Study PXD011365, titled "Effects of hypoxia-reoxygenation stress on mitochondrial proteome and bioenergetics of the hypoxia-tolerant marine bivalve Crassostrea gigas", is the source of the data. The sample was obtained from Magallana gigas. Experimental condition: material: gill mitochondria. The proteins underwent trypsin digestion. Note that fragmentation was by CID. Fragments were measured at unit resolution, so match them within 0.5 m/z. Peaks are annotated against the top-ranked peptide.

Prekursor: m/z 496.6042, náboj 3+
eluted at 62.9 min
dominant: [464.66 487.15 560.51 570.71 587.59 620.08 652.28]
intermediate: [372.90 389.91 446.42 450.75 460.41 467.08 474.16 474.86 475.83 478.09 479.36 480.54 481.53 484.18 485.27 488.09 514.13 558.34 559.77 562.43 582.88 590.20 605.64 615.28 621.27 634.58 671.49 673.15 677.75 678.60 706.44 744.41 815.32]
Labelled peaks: y7(2+) or b7(2+) = 372.90, b9(2+) = 464.66, b5-H2O or b10-H2O(2+) = 484.18, y5 = 560.51, y11(2+) = 587.59, b6 = 615.28, y12(2+) = 652.28, b13(2+) = 671.49, y7 or b7 = 744.41, b8 = 815.32
Peptide call: ALESTIEAIGQEVK
Confidence in the match: 0.90
Alternative assignments: none
Mass error: +1.9 ppm | Matched intensity: 35% | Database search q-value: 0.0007 | Observed mass: 1486.791 Da | Residues the ladder does not order: A1-L2, S4-I6, E7-A8, G10-V13